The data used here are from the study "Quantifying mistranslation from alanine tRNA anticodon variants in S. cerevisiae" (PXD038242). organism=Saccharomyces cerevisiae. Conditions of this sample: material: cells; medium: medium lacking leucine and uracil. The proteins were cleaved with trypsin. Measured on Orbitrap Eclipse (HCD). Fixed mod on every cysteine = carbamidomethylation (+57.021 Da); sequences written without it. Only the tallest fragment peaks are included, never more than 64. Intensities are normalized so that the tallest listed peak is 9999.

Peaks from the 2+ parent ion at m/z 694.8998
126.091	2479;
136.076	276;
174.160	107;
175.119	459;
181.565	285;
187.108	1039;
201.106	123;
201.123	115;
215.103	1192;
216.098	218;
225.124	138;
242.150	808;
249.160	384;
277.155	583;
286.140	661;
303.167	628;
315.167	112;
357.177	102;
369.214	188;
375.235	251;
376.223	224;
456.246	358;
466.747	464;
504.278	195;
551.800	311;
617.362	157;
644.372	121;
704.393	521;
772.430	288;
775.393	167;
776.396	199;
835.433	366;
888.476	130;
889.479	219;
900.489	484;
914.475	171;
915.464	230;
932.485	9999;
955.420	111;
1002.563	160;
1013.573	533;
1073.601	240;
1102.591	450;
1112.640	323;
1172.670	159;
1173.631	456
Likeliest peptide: LYVIQQQIIDR
Conf.: 90%
Mods: none
Intensity explained: 14%
Backbone bonds with an ion: 6 of 10
Protein: Protein CFT1 (CFT1, Q06632)
Residues: 1269-1279
Taxon: Saccharomyces cerevisiae
Ion assignments: immonium Y 136.08 | y1 175.12 | a2 249.16 | b2 277.16 | b3 376.22 | b5 617.36 | y5 644.37 | y6 772.43 | y7 900.49 | y8 1013.57 | y9 1112.64